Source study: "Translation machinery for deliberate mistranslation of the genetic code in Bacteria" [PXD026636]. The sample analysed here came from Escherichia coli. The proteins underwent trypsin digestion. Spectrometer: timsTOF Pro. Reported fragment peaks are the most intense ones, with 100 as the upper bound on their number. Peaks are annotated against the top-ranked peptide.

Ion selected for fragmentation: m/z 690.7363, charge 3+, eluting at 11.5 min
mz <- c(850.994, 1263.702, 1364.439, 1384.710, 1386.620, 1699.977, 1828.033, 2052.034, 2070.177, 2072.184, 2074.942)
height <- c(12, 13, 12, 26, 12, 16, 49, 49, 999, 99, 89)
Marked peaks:
- b_10, 1263.702
- y_14, 1699.977
- y_15, 1828.033
- parent, 2070.177
Best candidate: LEKWQTHLINPHIILSK, probability 0.60
Precursor neutral mass: 2069.187 Da